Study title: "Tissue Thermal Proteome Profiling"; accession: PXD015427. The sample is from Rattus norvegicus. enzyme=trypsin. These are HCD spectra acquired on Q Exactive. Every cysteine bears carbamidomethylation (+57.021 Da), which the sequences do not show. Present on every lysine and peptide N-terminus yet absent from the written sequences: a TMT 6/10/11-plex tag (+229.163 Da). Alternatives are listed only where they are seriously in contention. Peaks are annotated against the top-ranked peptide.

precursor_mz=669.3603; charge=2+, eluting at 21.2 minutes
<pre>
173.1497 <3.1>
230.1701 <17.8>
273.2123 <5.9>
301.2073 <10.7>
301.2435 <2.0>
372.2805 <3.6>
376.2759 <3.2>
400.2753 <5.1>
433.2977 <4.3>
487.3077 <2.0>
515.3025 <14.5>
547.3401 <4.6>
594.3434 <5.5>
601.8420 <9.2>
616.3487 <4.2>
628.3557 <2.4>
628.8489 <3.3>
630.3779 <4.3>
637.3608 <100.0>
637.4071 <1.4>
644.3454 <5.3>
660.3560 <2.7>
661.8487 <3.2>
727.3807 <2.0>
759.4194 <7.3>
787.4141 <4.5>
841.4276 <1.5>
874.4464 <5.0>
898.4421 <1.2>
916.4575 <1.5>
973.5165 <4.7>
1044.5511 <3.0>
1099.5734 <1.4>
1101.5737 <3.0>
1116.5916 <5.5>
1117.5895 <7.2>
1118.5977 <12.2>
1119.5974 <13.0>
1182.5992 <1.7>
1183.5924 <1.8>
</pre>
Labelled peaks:
230.1701 cleaved tag
273.2123 a_1
301.2073 b_1
372.2805 a_2
376.2759 y_1
400.2753 b_2
433.2977 y_2
487.3077 a_3
515.3025 b_3
547.3401 y_3
616.3487 a_4
630.3779 y_4-64
637.3608 prec-64^2
644.3454 b_4
660.3560 prec-18^2
727.3807 b_5-64
759.4194 y_5-64
841.4276 b_6-64
874.4464 y_6-64
898.4421 b_7-64
973.5165 y_7-64
Rank 1: AVDEM(+15.99)NGK (99%)
PTMs: oxidation on M5 | Error: -0.1 ppm | Bond coverage: 7 of 7 | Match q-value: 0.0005 | Observed mass: 1336.706 Da | Residues the ladder does not order: none